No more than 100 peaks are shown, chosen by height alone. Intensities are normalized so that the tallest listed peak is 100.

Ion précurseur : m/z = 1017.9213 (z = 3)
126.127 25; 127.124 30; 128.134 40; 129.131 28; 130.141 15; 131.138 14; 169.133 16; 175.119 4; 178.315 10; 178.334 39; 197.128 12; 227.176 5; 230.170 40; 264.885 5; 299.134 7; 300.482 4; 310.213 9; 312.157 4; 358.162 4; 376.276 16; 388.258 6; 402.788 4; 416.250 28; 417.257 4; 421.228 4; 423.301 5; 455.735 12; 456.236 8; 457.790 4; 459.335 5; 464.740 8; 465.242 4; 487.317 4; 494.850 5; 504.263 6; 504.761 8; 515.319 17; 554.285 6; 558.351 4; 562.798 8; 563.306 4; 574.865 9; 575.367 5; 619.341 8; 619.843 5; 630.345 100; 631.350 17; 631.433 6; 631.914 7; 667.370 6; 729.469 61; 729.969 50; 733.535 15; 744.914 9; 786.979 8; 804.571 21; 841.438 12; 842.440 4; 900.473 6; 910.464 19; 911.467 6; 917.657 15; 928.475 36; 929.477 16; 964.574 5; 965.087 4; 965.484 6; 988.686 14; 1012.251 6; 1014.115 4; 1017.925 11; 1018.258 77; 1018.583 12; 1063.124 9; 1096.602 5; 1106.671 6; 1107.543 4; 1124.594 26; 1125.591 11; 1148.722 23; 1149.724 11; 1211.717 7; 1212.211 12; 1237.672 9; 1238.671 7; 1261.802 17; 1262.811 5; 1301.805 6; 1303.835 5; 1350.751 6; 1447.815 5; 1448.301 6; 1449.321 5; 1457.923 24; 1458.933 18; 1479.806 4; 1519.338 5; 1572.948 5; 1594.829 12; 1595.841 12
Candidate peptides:
  [TMT6plex]-WVDPNSPVLLEDPVLC[Carbamidomethyl]ALAK[TMT6plex]K[TMT6plex]	firm, 99%
Modified residues: a TMT 6/10/11-plex tag on the N-terminus, carbamidomethylation on C16, a TMT 6/10/11-plex tag on K20 and a TMT 6/10/11-plex tag on K21
Molecular formula: C132[13C]12H234N29[15N]3O37S
Theoretical neutral mass: 3050.7447 Da
Error: -0.9 ppm
Matched intensity: 75%
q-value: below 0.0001
Measured neutral mass: 3050.742 Da
Fragment assignments:
126.13  reporter
127.12  reporter
128.13  reporter
129.13  reporter
130.14  reporter
131.14  reporter
169.13  int PV-CO
197.13  int PV
227.18  int LL
230.17  whole tag
299.13  int PNS
310.21  int PVL
312.16  int VDP
358.16  int LED
376.28  y1
388.26  a1
402.79  y3^2+
416.25  b1
417.26  b1 isotope
459.34  y4^2+
487.32  a2
494.85  y5^2+
515.32  b2
574.87  y6^2+
575.37  y6^2+ isotope
630.35  b3
631.35  b3 isotope
667.37  int PVLLED
729.47  y9^2+
729.97  y9^2+ isotope
733.54  y2
786.98  y10^2+
804.57  y3
841.44  b5
842.44  b5 isotope
900.47  a6
910.46  b6-H2O
911.47  b6-H2O isotope
917.66  y4
928.48  b6
929.48  b6 isotope
964.57  y13^2+
988.69  y5
1012.25  p-NH3^3+
1014.12  y14^2+
1017.93  p^3+
1096.60  a8
1124.59  b8
1125.59  b8 isotope
1148.72  y6
1149.72  y6 isotope
1211.72  y18^2+
1212.21  y18^2+ isotope
1237.67  b9
1238.67  b9 isotope
1261.80  y7
1262.81  y7 isotope
1350.75  b10
1457.92  y9
1458.93  y9 isotope
1479.81  b11
1572.95  y10
1594.83  b12
1595.84  b12 isotope

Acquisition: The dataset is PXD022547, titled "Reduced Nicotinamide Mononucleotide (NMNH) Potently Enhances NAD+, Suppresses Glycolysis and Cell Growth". Sample from Homo sapiens. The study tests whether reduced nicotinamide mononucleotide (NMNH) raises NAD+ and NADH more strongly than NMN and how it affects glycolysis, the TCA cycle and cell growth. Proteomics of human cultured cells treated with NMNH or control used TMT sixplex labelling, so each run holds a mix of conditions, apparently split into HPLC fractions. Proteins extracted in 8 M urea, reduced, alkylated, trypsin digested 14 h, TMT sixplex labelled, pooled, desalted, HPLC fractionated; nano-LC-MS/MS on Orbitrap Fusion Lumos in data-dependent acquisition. Sample conditions: material: cultured cells. Protease: trypsin. Fragmentation by HCD; spectra measured on Orbitrap Fusion Lumos.